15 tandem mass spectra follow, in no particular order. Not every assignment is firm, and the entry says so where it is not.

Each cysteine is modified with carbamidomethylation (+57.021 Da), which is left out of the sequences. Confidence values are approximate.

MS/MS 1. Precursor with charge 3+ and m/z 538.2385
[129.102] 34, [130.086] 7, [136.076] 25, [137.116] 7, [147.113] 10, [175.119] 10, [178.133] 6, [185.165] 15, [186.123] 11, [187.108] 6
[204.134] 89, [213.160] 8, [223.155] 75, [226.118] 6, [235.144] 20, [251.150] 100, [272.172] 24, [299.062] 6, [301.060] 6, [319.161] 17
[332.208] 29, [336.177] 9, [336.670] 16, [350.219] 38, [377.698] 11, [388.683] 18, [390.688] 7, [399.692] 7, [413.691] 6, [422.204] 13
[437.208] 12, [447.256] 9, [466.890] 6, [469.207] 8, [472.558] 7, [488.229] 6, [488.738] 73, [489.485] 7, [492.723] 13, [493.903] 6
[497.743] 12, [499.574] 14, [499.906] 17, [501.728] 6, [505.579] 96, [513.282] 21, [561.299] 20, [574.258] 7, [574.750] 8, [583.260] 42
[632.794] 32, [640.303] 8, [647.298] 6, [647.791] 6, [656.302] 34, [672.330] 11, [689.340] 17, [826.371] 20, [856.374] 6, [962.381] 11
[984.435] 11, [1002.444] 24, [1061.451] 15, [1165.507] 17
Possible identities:
#1 HLVYES(ph)DQNKDGK - 99%
Share of listed intensity explained: 67%; Organism: Homo sapiens
Peak assignments: 147.113 (y1), 204.134 (y2), 319.161 (y3), 447.256 (y4), 561.299 (y5), 251.150 (b2), 350.219 (b3), 513.282 (b4), 129.102 (y1-H2O), 130.086 (y1-NH3), 186.123 (y2-H2O), 187.108 (y2-NH3), 672.330 (y6-NH3), 336.177 (y6-H2O^2), 336.670 (y6-NH3^2), 437.208 (y8-H3PO4^2), 1002.444 (y9-H3PO4), 501.728 (y9-H3PO4^2), 1165.507 (y10-H3PO4), 583.260 (y10-H3PO4^2), 632.794 (y11-H3PO4^2), 332.208 (b3-H2O), 826.371 (b7-H3PO4), 413.691 (b7-H3PO4^2), 656.302 (b11-H3PO4^2), 223.155 (a2), 505.579 (precursor-H3PO4^3), 185.165 (internal-LV-CO), 213.160 (internal-LV), 136.076 (immonium Y)

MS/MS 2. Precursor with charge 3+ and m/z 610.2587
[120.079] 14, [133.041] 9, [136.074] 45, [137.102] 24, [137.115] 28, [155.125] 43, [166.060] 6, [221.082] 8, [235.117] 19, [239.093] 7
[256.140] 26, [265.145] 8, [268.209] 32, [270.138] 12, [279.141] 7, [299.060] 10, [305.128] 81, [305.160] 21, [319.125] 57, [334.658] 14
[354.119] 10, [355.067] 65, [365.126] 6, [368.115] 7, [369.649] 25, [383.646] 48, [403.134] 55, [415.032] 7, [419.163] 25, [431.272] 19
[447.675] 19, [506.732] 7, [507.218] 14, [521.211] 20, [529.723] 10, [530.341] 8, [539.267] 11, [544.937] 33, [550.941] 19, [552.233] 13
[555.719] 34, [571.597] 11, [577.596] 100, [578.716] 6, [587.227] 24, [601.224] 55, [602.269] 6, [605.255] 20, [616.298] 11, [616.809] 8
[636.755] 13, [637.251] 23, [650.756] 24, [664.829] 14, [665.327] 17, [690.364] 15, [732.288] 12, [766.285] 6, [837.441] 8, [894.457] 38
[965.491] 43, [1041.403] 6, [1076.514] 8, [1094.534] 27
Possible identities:
#1 S(ph)R(+10)S(ph)PHEAGFCVYLK(+8) - 99%
Share of listed intensity explained: 62%; Organism: Homo sapiens
Peak assignments: 155.125 (y1), 268.209 (y2), 431.272 (y3), 530.341 (y4), 690.364 (y5), 837.441 (y6), 894.457 (y7), 965.491 (y8), 1094.534 (y9), 616.298 (y10^2), 664.829 (y11^2), 368.115 (b5^2), 137.115 (y1-H2O), 1076.514 (y9-H2O), 539.267 (y9-NH3^2), 403.134 (b3-H3PO4), 637.251 (b5-H3PO4), 319.125 (b5-H3PO4^2), 766.285 (b6-H3PO4), 383.646 (b6-H3PO4^2), 419.163 (b7-H3PO4^2), 447.675 (b8-H3PO4^2), 1041.403 (b9-H3PO4), 521.211 (b9-H3PO4^2), 601.224 (b10-H3PO4^2), 650.756 (b11-H3PO4^2), 732.288 (b12-H3PO4^2), 577.596 (precursor-H3PO4^3), 235.117 (internal-PH), 365.126 (internal-GFC), 120.079 (immonium F), 133.041 (immonium C(cam)), 136.074 (immonium Y), 616.809 (y10^2 M+1), 665.327 (y11^2 M+1)

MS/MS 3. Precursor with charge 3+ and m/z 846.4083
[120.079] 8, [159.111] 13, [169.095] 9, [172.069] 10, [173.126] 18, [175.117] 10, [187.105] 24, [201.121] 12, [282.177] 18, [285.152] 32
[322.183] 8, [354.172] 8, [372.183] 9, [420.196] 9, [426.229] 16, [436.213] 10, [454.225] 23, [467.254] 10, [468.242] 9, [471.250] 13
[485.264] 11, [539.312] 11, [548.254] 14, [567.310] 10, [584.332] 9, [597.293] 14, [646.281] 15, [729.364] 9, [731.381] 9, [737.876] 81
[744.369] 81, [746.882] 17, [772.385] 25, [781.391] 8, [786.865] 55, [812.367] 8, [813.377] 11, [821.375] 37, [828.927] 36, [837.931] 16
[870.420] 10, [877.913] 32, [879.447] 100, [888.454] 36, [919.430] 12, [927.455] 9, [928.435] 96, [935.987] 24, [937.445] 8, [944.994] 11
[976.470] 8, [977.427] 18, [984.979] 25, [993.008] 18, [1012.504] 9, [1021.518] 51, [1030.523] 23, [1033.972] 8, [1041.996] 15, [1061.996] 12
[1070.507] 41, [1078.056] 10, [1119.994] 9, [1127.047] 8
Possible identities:
#1 VSIGNITLS(ph)PAISRHS(ph)PVQMNR - 90%
#2 VSIGNITLS(ph)PAIS(ph)RHSPVQMNR - 10%
Same sequence; the site is what is uncertain.
Share of listed intensity explained: 58%; Organism: Homo sapiens
Peak assignments for the leading candidate: 175.117 (y1), 420.196 (y3), 548.254 (y4), 744.369 (y6), 646.281 (y10^2), 786.865 (y13^2), 977.427 (y16^2), 1033.972 (y17^2), 813.377 (y21^3), 187.105 (b2), 471.250 (b5), 584.332 (b6), 597.293 (y10-H3PO4^2), 737.876 (y13-H3PO4^2), 821.375 (y14-H3PO4^2), 877.913 (y15-H3PO4^2), 928.435 (y16-H3PO4^2), 984.979 (y17-H3PO4^2), 1041.996 (y18-H3PO4^2), 1070.507 (y19-H3PO4^2), 1127.047 (y20-H3PO4^2), 169.095 (b2-H2O), 282.177 (b3-H2O), 454.225 (b5-NH3), 567.310 (b6-NH3), 159.111 (a2), 172.069 (internal-GN), 173.126 (internal-SI-CO), 201.121 (internal-SI), 285.152 (internal-IGN), 372.183 (internal-SIGN)

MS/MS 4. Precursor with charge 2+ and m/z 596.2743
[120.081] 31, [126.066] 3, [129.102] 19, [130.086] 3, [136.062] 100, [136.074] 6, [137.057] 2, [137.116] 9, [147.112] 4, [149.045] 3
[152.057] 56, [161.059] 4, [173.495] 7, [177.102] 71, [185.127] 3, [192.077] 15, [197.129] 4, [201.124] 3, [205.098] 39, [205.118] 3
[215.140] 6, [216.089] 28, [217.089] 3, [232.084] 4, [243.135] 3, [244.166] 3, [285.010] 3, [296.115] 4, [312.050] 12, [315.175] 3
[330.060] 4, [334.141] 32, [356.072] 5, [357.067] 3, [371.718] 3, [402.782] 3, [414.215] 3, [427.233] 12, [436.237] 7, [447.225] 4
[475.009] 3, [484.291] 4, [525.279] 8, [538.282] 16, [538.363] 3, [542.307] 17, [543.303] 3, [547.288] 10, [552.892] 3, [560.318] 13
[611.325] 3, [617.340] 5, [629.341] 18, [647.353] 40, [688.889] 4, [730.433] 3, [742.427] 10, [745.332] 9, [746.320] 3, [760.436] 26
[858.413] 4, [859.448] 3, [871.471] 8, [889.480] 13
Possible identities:
#1 GFELSS(ph)STRK - 45%
#2 GFELSSS(ph)TRK - 40%
#3 GFELSSST(ph)RK - 10%
Same sequence; the site is what is uncertain.
Organism: Homo sapiens
Peak assignments for the leading candidate: 147.112 (y1), 745.332 (y6), 858.413 (y7), 205.098 (b2), 334.141 (b3), 447.225 (b4), 129.102 (y1-H2O), 130.086 (y1-NH3), 560.318 (y5-H3PO4), 647.353 (y6-H3PO4), 760.436 (y7-H3PO4), 889.480 (y8-H3PO4), 177.102 (a2), 547.288 (precursor-H3PO4^2), 120.081 (immonium F)

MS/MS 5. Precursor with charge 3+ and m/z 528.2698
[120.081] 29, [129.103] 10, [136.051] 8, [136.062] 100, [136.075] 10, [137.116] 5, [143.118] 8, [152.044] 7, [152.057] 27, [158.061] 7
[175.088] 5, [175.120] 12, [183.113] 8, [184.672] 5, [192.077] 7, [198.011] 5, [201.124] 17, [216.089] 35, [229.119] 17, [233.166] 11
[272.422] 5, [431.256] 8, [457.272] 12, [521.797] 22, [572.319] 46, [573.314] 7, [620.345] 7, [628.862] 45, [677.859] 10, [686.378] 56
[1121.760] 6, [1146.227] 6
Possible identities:
#1 LDLTENLTGS(ph)KRR - 75%
#2 LDLTENLT(ph)GSKRR - 20%
Same sequence; the site is what is uncertain.
Organism: Homo sapiens
Peak assignments for the leading candidate: 175.120 (y1), 677.859 (y11^2), 229.119 (b2), 457.272 (y8-H3PO4^2), 521.797 (y9-H3PO4^2), 572.319 (y10-H3PO4^2), 628.862 (y11-H3PO4^2), 686.378 (y12-H3PO4^2), 201.124 (a2)

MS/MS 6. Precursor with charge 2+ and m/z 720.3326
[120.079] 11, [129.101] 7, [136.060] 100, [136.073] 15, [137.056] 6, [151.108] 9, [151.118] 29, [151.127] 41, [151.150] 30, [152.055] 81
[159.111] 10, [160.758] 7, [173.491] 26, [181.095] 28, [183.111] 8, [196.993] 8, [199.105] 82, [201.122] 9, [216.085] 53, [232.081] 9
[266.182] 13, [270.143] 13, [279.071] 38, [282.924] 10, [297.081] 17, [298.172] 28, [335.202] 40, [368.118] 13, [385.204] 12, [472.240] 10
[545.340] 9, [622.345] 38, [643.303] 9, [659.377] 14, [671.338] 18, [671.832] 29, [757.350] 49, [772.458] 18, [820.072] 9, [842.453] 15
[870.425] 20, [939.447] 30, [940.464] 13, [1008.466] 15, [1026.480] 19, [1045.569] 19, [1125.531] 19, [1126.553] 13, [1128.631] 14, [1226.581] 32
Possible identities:
#1 R(+10)VS(ph)PLNLSSVT(ph)P - 95%
Share of listed intensity explained: 50%; Organism: Homo sapiens
Peak assignments: 297.081 (y2), 266.182 (b2), 643.303 (b5), 757.350 (b6), 870.425 (b7), 199.105 (y2-H3PO4), 279.071 (y2-H2O), 298.172 (y3-H3PO4), 385.204 (y4-H3PO4), 472.240 (y5-H3PO4), 335.202 (b3-H3PO4), 545.340 (b5-H3PO4), 659.377 (b6-H3PO4), 772.458 (b7-H3PO4), 939.447 (b8-H2O), 940.464 (b8-NH3), 1026.480 (b9-H2O), 1045.569 (b10-H3PO4), 1125.531 (b10-H2O), 1126.553 (b10-NH3), 1226.581 (b11-H3PO4), 671.338 (precursor-H3PO4^2), 183.111 (internal-LS-H2O), 201.122 (internal-LS), 368.118 (internal-SVT(ph)), 671.832 (precursor-H3PO4^2 M+1)

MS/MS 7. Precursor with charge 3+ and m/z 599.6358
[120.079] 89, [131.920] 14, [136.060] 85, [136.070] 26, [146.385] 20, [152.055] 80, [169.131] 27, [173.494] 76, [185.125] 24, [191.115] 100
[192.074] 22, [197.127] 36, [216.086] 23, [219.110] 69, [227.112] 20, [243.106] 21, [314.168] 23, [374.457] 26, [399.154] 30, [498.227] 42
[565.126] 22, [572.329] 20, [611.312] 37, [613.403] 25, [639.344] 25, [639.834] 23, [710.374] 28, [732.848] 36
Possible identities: no reliable match

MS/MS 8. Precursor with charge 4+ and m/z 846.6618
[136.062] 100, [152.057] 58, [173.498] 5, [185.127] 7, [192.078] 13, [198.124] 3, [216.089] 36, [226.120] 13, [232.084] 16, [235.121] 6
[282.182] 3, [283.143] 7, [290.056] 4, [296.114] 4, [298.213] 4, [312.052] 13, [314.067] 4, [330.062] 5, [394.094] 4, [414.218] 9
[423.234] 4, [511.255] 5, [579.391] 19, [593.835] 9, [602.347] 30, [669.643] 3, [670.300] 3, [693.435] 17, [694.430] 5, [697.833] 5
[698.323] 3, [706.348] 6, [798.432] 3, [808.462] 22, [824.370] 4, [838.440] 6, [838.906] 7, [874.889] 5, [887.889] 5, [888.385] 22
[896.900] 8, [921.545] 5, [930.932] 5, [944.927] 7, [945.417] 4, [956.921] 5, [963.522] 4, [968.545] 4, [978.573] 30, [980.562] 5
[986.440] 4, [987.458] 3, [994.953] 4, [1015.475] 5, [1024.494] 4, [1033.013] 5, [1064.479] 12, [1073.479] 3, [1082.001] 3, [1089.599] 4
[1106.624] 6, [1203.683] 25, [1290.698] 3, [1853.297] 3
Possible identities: no reliable match

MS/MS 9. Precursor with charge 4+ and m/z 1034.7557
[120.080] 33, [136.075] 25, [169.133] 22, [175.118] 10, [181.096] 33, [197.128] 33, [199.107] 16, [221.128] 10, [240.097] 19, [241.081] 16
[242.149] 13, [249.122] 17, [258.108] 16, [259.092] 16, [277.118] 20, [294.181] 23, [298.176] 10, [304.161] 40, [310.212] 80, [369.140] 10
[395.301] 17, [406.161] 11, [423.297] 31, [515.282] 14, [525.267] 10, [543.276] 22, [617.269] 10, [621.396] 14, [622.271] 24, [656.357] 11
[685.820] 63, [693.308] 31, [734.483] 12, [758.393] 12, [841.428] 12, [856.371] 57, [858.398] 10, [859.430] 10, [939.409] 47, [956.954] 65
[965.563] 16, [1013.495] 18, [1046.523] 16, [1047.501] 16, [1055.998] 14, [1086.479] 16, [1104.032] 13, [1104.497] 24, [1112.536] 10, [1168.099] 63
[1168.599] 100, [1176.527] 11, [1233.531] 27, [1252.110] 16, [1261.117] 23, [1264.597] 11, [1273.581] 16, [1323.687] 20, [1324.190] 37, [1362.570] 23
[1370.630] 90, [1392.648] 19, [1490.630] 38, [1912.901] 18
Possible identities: no reliable match

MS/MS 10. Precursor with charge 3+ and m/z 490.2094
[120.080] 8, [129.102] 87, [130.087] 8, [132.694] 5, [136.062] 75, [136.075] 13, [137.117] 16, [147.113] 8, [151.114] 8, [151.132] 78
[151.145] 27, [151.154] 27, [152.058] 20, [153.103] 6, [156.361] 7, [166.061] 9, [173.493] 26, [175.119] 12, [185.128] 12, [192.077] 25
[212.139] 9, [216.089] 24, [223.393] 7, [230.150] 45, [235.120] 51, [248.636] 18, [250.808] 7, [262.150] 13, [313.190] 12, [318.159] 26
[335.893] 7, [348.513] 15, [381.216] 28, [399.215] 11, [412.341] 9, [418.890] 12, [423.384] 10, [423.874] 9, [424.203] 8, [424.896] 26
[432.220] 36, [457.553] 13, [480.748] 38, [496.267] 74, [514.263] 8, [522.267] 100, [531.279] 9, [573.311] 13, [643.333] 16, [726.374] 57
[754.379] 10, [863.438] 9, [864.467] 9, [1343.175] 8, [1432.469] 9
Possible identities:
#1 T(ph)KTPHT(ph)FPHSR - 55%
#2 TKT(ph)PHT(ph)FPHSR - 40%
Same sequence; the site is what is uncertain.
Organism: Homo sapiens
Peak assignments for the leading candidate: 175.119 (y1), 262.150 (y2), 399.215 (y3), 496.267 (y4), 248.636 (y4^2), 643.333 (y5), 726.374 (y6-H3PO4), 863.438 (y7-H3PO4), 432.220 (y7-H3PO4^2), 480.748 (y8-H3PO4^2), 531.279 (y9-H3PO4^2), 212.139 (b2-H3PO4), 313.190 (b3-H3PO4), 457.553 (precursor-H3PO4^3), 120.080 (immonium F)

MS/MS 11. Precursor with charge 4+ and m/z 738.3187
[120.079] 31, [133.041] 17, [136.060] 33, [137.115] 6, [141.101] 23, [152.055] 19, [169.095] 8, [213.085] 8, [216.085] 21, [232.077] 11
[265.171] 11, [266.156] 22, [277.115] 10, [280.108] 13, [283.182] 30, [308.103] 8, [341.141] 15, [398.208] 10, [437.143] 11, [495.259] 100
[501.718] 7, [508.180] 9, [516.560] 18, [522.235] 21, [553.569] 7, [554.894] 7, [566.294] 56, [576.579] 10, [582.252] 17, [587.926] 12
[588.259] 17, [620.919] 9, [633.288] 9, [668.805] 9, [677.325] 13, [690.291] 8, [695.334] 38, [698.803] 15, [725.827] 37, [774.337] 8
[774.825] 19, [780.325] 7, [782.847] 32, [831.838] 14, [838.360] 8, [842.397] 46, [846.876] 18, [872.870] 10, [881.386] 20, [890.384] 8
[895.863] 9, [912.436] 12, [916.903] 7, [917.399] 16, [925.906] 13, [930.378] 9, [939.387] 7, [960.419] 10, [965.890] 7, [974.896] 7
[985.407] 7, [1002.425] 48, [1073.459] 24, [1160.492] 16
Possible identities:
#1 S(ph)VEDVR(+10)PHHTDANNQSACFEAPDQK(+8) - 85%
#2 SVEDVR(+10)PHHT(ph)DANNQSACFEAPDQK(+8) - 10%
Same sequence; the site is what is uncertain.
Share of listed intensity explained: 70%; Organism: Homo sapiens
Peak assignments for the leading candidate: 283.182 (y2), 398.208 (y3), 495.259 (y4), 566.294 (y5), 695.334 (y6), 842.397 (y7), 1002.425 (y8), 501.718 (y8^2), 1073.459 (y9), 1160.492 (y10), 774.825 (b13^2), 831.838 (b14^2), 554.894 (b14^3), 895.863 (b15^2), 939.387 (b16^2), 974.896 (b17^2), 137.115 (y1-H2O), 265.171 (y2-H2O), 266.156 (y2-NH3), 677.325 (y6-H2O), 985.407 (y8-NH3), 169.095 (b2-H3PO4), 912.436 (b8-H3PO4), 633.288 (b11-H3PO4^2), 668.805 (b12-H3PO4^2), 725.827 (b13-H3PO4^2), 782.847 (b14-H3PO4^2), 846.876 (b15-H3PO4^2), 890.384 (b16-H3PO4^2), 930.378 (b16-H2O^2), 925.906 (b17-H3PO4^2), 965.890 (b17-H2O^2), 213.085 (internal-PD), 277.115 (internal-FE), 280.108 (internal-CF-CO), 308.103 (internal-CF), 341.141 (internal-PDQ), 437.143 (internal-CFE), 508.180 (internal-ACFE), 120.079 (immonium F), 133.041 (immonium C(cam))

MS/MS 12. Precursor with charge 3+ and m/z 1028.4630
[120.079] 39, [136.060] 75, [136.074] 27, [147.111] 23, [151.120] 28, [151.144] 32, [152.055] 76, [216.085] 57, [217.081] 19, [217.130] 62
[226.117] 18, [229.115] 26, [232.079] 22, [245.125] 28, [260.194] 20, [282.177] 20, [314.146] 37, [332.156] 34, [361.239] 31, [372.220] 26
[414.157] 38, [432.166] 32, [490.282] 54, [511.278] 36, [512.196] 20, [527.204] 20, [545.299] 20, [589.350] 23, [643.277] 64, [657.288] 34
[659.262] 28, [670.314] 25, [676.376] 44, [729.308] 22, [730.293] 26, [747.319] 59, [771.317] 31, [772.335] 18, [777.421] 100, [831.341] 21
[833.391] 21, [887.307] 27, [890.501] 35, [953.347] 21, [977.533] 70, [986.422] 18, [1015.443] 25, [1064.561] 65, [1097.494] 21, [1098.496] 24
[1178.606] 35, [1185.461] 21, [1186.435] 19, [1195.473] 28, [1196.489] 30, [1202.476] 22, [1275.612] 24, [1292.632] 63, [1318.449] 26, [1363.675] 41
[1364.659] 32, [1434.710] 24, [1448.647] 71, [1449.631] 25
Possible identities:
#1 QSTDPFATSS(ph)TDPFSAANNSSITSVETLK - 40%
#2 QSTDPFATS(ph)STDPFSAANNSSITSVETLK - 30%
#3 QSTDPFATSSTDPFS(ph)AANNSSITSVETLK - 15%
#4 QSTDPFATSST(ph)DPFSAANNSSITSVETLK - 10%
Same sequence; the site is what is uncertain.
Organism: Homo sapiens
Peak assignments for the leading candidate: 147.111 (y1), 260.194 (y2), 361.239 (y3), 490.282 (y4), 589.350 (y5), 676.376 (y6), 777.421 (y7), 890.501 (y8), 977.533 (y9), 1064.561 (y10), 1178.606 (y11), 1292.632 (y12), 1363.675 (y13), 1434.710 (y14), 432.166 (b4), 747.319 (b7), 1318.449 (b12), 1275.612 (y12-NH3), 414.157 (b4-H2O), 512.196 (b5-NH3), 659.262 (b6-NH3), 729.308 (b7-H2O), 730.293 (b7-NH3), 831.341 (b8-NH3), 1186.435 (b11-NH3), 217.081 (internal-TD), 217.130 (internal-PF-CO), 229.115 (internal-VE), 245.125 (internal-PF), 314.146 (internal-PFS-H2O), 332.156 (internal-PFS), 120.079 (immonium F), 1364.659 (y13 M+1)

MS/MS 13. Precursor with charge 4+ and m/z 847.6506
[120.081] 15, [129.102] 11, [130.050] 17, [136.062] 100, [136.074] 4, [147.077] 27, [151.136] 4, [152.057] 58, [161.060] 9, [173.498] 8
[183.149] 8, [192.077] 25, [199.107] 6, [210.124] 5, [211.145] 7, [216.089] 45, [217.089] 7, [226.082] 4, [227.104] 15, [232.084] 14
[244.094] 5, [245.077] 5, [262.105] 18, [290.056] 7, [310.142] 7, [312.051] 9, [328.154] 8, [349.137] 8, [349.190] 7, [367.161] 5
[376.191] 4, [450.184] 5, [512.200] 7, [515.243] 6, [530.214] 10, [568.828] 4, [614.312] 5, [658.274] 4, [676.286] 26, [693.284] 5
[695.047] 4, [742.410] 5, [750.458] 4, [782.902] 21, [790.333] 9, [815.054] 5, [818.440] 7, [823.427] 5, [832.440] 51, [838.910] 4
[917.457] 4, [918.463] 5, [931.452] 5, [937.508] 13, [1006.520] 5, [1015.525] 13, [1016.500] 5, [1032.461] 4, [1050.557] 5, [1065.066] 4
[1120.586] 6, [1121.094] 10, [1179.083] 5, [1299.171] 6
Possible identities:
#1 KSPSDVKPLPSPDTDVPLS(ph)SVEIENPETSDQ - 55%
#2 KSPSDVKPLPSPDTDVPLSS(ph)VEIENPETSDQ - 40%
Same sequence; the site is what is uncertain.
Organism: Homo sapiens
Peak assignments for the leading candidate: 147.077 (y1), 262.105 (y2), 349.137 (y3), 450.184 (y4), 676.286 (y6), 790.333 (y7), 1032.461 (y9), 515.243 (b5), 614.312 (b6), 742.410 (b7), 568.828 (b11^2), 782.902 (b15^2), 832.440 (b16^2), 937.508 (b18^2), 130.050 (y1-NH3), 244.094 (y2-H2O), 245.077 (y2-NH3), 658.274 (y6-H2O), 199.107 (b2-NH3), 823.427 (b16-H2O^2), 1015.525 (b20-H3PO4^2), 1065.066 (b21-H3PO4^2), 310.142 (internal-PET-H2O), 328.154 (internal-PET), 530.214 (internal-PETSD), 693.284 (internal-PLS(ph)SVE)

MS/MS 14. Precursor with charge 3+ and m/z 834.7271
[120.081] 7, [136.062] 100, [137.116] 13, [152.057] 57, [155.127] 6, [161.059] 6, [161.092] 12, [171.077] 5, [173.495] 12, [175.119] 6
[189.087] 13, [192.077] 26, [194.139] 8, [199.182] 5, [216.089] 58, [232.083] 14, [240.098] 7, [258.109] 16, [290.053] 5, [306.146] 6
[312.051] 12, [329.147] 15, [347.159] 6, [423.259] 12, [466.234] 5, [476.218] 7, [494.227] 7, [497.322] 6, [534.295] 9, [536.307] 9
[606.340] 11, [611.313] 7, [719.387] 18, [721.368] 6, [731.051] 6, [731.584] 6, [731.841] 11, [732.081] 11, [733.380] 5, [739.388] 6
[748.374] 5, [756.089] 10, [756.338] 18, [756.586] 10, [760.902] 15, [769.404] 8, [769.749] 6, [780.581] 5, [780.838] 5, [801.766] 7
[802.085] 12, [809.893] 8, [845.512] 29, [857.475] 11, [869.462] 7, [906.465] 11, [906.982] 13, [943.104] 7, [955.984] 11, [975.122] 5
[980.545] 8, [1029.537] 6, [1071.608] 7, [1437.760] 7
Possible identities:
#1 TSSAFVGK(+8)T(ph)PEAS(ph)PEPK(+8)DQTLK(+8) - 99%
Share of listed intensity explained: 36%; Organism: Homo sapiens
Peak assignments: 155.127 (y1), 497.322 (y4), 845.512 (y7), 423.259 (y7^2), 1071.608 (y9), 536.307 (y9^2), 189.087 (b2), 347.159 (b4), 494.227 (b5), 137.116 (y1-H2O), 606.340 (y11-H3PO4^2), 1437.760 (y13-H3PO4), 719.387 (y13-H3PO4^2), 809.893 (y14-H3PO4^2), 906.465 (y16-H3PO4^2), 955.984 (y17-H3PO4^2), 1029.537 (y18-H3PO4^2), 171.077 (b2-H2O), 258.109 (b3-H2O), 329.147 (b4-H2O), 476.218 (b5-H2O), 769.404 (b8-NH3), 869.462 (b9-H3PO4), 161.092 (a2), 466.234 (a5), 306.146 (internal-SAF), 120.081 (immonium F), 906.982 (y16-H3PO4^2 M+1)

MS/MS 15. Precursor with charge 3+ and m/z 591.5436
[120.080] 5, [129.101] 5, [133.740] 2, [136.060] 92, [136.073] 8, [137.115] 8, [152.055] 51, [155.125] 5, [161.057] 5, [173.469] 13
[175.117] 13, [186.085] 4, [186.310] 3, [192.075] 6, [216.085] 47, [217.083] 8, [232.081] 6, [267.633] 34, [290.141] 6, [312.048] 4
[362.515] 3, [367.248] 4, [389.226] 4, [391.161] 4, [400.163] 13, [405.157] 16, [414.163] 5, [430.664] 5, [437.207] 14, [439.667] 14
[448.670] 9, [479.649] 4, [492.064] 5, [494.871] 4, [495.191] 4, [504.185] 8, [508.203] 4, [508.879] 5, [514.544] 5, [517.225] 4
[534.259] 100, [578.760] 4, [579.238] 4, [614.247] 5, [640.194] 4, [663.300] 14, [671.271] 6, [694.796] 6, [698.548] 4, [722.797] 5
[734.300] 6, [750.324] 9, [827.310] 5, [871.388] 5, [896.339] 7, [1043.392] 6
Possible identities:
#1 ERSDS(ph)GGS(ph)SSEPFDR - 25%
#2 ERSDS(ph)GGSS(ph)SEPFDR - 20%
#3 ERS(ph)DSGGS(ph)SSEPFDR - 20%
#4 ERS(ph)DSGGSS(ph)SEPFDR - 15%
#5 none of these - 20%
Same sequence; the site is what is uncertain.
Peak assignments for the leading candidate: 175.117 (y1), 290.141 (y2), 437.207 (y3), 534.259 (y4), 267.633 (y4^2), 663.300 (y5), 750.324 (y6), 614.247 (b6-H3PO4), 120.080 (immonium F)

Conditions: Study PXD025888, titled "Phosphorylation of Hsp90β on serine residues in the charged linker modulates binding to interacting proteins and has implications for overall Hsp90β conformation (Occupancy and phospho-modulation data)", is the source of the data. Source organism: Homo sapiens. Run on Orbitrap Fusion.